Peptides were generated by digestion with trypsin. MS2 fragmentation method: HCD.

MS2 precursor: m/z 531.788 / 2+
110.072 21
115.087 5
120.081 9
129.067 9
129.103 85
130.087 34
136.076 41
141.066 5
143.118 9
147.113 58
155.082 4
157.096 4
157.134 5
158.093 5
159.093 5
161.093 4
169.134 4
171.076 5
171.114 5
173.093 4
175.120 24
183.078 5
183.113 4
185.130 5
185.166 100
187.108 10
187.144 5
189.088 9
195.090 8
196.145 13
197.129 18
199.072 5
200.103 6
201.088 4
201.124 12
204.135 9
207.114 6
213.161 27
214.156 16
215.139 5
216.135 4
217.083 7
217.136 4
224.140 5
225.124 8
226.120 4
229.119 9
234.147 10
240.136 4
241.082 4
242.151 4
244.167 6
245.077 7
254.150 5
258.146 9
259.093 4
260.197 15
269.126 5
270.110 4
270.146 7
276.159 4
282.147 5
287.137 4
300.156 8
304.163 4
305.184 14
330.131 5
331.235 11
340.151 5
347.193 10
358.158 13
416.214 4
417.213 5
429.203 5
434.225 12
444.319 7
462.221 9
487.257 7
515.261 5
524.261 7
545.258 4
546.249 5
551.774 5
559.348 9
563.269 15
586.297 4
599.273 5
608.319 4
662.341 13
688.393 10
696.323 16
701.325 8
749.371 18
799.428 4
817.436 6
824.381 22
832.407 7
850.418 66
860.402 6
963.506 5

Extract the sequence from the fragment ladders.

The precursor sits at m/z 531.788 with charge 2+, so the neutral mass is 1061.561 Da.

For the y series, read from the C-terminus and start from water plus a proton (19.018):
y1 147.113: +128.095 = K
y2 234.147: +87.034 = S
y3 305.184: +71.037 = A
y4 434.225: +129.041 = E
y5 563.269: +129.044 = E
y6 662.341: +99.072 = V
y7 749.371: +87.030 = S
y8 850.418: +101.047 = T
y9 963.506: +113.088 = L/I
Last y ion to MH+: 99.06 = V

Peptide match VITSVEEASK; calc. mass 1061.560 Da. The ladders do not distinguish L from I.

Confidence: almost certain, 99%
Fragment annotation:
147.113	y1
234.147	y2
305.184	y3
434.225	y4
563.269	y5
662.341	y6
749.371	y7
850.418	y8
963.506	y9
213.161	b2
129.103	y1-H2O
130.087	y1-NH3
216.135	y2-H2O
416.214	y4-H2O
545.258	y5-H2O
832.407	y8-H2O
185.166	a2
330.131	int. EEA
429.203	int. VEEA